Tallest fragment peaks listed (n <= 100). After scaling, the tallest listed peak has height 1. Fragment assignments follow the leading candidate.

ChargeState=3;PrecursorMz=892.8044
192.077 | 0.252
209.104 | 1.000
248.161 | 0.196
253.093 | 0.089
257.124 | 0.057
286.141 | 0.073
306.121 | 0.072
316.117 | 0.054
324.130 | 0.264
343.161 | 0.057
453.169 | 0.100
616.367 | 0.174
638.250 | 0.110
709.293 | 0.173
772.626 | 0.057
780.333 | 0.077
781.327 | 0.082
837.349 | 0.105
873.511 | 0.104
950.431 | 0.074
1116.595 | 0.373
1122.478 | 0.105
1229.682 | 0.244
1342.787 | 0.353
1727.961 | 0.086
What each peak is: [(209.10, "b2"), (248.16, "y2"), (253.09, "int HD"), (257.12, "int ANA"), (286.14, "int IGD"), (306.12, "b3-H2O"), (316.12, "int DEA"), (324.13, "b3"), (343.16, "int GIGD"), (453.17, "b4"), (616.37, "y6"), (638.25, "b6"), (709.29, "b7"), (780.33, "b8"), (837.35, "b9"), (873.51, "y8"), (950.43, "b10"), (1116.60, "y10"), (1122.48, "b12"), (1229.68, "y11"), (1342.79, "y12")]
Peptide call: AHDEANAAGIGDLVLINETRPLSATK (prob. 99%)
Molecular formula: C114H190N34O40; Calculated mass: 2675.3879 Da; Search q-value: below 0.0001

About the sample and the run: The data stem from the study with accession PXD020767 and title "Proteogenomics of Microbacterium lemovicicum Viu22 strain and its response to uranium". The sample originates from Microbacterium sp. LEw-1055. Recorded for this sample: strain: Viu22. The peptides result from digestion with trypsin. Acquired on Q Exactive HF.